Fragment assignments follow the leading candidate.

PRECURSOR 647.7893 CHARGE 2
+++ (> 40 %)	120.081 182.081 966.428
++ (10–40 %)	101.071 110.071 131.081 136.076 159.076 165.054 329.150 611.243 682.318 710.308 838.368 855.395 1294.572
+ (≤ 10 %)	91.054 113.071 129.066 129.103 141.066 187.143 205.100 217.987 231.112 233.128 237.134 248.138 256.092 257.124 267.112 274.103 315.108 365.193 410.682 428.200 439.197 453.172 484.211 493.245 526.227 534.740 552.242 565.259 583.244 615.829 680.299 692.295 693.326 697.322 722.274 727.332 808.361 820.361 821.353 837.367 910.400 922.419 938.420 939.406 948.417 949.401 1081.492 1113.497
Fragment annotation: 182.081 y1 +Y, 329.150 y2 +F, 159.076 b2 +GT, 274.103 b3 +D, 611.243 b6 +AEH, 710.308 b7 +V, 838.368 b8 +Q, 966.428 b9 +Q, 1113.497 b10 +F, 439.197 y3-H2O, 141.066 b2-H2O, 256.092 b3-H2O, 692.295 b7-H2O, 820.361 b8-H2O, 410.682 b8-H2O++, 948.417 b9-H2O, 949.401 b9-NH3, 131.081 a2, 583.244 a6, 682.318 a7, 1294.572 parent, 237.134 internal HV, 257.124 internal QQ, 365.193 internal HVQ, 453.172 internal DAEH, 101.071 Q immonium, 110.071 H immonium, 120.081 F immonium, 136.076 Y immonium
Proposed peptide: GTDAEHVQQFY
How sure: 99%
Close rivals: none found
Mods: none
Formula: C57H79N15O20
Share of listed intensity explained: 77%
Bonds covered: 7 of 10
Protein: Nuclear receptor subfamily 4 group A member 3 (NR4A3, Q92570)
Taxon: Homo sapiens
Neutral mass: 1293.564 Da

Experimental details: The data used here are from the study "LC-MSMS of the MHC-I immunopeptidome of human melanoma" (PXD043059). Taxon: Homo sapiens. Was there a digestion step? No, the peptides were measured without protease treatment. MS used: orbitrap.